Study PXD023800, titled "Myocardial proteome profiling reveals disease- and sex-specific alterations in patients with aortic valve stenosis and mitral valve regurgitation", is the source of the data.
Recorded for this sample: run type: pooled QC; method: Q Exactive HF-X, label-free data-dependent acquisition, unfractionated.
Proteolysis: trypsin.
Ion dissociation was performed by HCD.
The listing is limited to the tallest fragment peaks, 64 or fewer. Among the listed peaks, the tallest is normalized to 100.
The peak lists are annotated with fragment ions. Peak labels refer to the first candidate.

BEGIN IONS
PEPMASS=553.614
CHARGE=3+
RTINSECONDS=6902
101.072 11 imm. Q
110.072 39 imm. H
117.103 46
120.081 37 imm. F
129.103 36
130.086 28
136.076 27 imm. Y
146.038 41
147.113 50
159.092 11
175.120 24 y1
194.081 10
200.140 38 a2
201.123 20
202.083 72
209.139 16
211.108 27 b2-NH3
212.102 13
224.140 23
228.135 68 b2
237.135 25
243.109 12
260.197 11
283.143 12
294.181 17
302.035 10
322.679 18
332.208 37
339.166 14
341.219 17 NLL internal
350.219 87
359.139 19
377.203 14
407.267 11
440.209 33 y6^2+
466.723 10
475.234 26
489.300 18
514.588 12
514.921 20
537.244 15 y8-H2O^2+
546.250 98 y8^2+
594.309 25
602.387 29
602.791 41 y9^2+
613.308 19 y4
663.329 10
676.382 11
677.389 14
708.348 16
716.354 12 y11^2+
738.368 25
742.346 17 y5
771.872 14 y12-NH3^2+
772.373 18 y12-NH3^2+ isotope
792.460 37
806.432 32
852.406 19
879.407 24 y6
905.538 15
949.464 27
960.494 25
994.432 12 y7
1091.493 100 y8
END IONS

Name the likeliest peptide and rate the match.
* VQNLLPDHEYQFR: 0.99

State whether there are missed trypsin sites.
Count: 0.

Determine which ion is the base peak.
At m/z 1091.493 the ion is y8, which denotes the last 8 residues (PDHEYQFR), charge 1+.

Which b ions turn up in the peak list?
b2.